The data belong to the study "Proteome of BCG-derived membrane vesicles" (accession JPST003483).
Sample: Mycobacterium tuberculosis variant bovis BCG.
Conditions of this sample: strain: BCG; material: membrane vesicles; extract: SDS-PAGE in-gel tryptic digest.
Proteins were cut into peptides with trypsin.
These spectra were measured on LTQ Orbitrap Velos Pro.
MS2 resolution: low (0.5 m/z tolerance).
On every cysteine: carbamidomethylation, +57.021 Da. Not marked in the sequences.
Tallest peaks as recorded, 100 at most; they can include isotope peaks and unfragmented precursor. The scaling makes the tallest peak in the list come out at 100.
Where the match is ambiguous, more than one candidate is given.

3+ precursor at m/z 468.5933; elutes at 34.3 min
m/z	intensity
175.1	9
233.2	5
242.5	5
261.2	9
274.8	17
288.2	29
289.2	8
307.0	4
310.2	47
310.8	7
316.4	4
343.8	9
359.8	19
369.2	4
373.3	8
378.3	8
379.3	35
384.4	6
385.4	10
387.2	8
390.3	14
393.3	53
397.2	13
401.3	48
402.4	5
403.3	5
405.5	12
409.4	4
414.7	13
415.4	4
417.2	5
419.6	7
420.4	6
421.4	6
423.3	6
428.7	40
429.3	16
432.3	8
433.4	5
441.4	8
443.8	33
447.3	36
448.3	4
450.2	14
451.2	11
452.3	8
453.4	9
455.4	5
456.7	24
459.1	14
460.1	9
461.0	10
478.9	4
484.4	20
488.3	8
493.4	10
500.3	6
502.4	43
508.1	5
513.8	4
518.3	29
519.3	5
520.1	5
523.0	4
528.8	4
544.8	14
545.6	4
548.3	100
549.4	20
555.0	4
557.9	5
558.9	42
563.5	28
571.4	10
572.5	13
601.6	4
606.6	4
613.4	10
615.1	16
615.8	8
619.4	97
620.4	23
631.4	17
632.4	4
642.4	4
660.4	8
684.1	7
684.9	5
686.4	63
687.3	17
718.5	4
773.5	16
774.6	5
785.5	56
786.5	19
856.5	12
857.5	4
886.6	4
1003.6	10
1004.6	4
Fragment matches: 548.3 y4, 619.4 y5, 686.4 b6, 785.5 b7, 393.3 b7 2+, 401.3 y3, 310.2 y5 2+, 502.4 b9 2+, 558.9 b10 2+, 428.7 b8 2+, 288.2 y2, 620.4 y5 iso1, 549.4 y4 iso1, 484.4 b4, 786.5 b7 iso1, 359.8 y6 2+, 274.8 y4 2+, 687.3 b6 iso1, 856.5 b8, 461.0 y8 2+, 571.4 b5, 1003.6 b9, 385.4 b3, 493.4 b9-H2O 2+, 175.1 y1, 343.8 b6 2+, 402.4 y3 iso1, 857.5 b8 iso1, 1004.6 b9 iso1, 718.5 y6
Best match: DRIVSDVAM(ox)ILR, very high, 99%
Calculated monoisotopic mass: 1402.7602 Da | Error: -1.5 ppm | Share of listed intensity explained: 56% | Bonds covered: 9 of 11 | Order not fixed by the main ion series: D1-I3